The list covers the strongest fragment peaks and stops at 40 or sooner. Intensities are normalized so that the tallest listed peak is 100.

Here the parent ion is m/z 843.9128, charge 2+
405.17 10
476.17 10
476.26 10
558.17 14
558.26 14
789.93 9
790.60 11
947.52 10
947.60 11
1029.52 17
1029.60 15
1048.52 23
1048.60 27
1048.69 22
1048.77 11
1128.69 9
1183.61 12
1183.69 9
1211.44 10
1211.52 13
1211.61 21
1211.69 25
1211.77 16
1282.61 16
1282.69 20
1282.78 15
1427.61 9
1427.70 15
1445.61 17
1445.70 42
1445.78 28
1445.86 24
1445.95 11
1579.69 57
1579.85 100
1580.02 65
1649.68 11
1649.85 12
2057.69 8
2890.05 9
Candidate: [+57.0215]-IAYAYTDSQLDELK
Reliability: 70%
Other contenders: none of these (30%)
Neutral mass: 1685.811 Da
Labelled peaks:
1445.70	y12
1048.60	y9
1211.69	y10
1282.69	y11
1427.70	b12
1183.61	b10
947.60	y8
405.17	b3
476.17	b4

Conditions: Organisms in this study: Mycoplasmoides genitalium G37 and Mycoplasma mycoides subsp. capri str. GM12. Enzyme: trypsin. For these measurements the instrument was LTQ Orbitrap Velos Pro. MS2 resolution: low (0.5 m/z tolerance).